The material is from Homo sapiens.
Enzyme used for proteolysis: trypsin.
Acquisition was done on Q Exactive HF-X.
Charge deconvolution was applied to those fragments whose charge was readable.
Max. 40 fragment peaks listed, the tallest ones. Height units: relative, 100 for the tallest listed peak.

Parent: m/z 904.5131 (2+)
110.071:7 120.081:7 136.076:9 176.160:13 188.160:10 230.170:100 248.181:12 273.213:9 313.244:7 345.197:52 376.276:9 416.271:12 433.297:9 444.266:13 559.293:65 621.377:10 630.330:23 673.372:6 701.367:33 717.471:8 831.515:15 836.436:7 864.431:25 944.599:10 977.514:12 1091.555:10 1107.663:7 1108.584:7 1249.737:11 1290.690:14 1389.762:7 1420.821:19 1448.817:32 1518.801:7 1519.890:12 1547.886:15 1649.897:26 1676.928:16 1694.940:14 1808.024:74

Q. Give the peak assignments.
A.
* 717.471 = y4
* 831.515 = y5 +N
* 944.599 = y6 +L
* 1107.663 = y7 +Y
* 1249.737 = y9 +AA
* 345.197 = b1 +(tmt)-D
* 444.266 = b2 +V
* 559.293 = b3 +D
* 630.330 = b4 +A
* 701.367 = b5 +A
* 864.431 = b6 +Y
* 977.514 = b7 +L
* 1091.555 = b8 +N
* 1448.817 = b9 +K(tmt)
* 1547.886 = b10 +V
* 1676.928 = b11 +E
* 416.271 = a2
* 673.372 = a5
* 836.436 = a6
* 1420.821 = a9
* 1519.890 = a10
* 1808.024 = prec
* 136.076 = imm. Y
* 230.170 = cleaved tag

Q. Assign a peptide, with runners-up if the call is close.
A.
1. (tmt)-DVDAAYLNK(tmt)VEL (almost certain)

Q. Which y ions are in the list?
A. y4, y5, y6, y7 and y9.

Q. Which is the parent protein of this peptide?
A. Keratin, type II cytoskeletal 4 (KRT4, P19013), residues 247 to 258.